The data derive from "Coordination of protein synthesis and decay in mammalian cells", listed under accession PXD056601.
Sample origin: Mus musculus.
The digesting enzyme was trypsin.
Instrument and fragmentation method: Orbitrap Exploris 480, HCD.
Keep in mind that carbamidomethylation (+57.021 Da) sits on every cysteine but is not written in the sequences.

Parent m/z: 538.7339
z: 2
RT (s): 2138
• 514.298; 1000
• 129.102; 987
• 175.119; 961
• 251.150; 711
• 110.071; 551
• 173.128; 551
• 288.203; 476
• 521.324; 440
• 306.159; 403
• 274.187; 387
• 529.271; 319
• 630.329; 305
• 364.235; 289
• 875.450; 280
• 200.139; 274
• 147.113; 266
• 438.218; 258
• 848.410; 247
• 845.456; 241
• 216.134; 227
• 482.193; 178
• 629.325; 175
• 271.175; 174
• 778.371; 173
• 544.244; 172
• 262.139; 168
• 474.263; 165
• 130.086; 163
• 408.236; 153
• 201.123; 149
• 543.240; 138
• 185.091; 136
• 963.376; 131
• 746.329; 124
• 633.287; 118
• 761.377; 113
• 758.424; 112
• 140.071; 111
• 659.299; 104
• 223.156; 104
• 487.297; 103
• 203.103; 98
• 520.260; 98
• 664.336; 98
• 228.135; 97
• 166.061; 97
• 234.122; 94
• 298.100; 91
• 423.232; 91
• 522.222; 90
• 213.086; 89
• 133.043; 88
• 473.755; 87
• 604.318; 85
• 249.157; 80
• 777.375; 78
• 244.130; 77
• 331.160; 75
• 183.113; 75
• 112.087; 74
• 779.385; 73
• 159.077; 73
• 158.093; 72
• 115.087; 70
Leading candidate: IGCSHTDMR - secure, 98%
Bonds covered: 5 of 8 | Protein match: E3 SUMO-protein ligase NSE2 (Nsmce2, Q91VT1) | Order not shown by the fragments: G2-C3, H5-D7
Peaks accounted for: 110.071 is H immonium | 112.087 is R-NH3 immonium | 133.043 is C(cam) immonium | 158.093 is y1-NH3 | 175.119 is y1 | 306.159 is y2 | 482.193 is y8(2+) | 659.299 is y5 | 746.329 is y6 | 963.376 is y8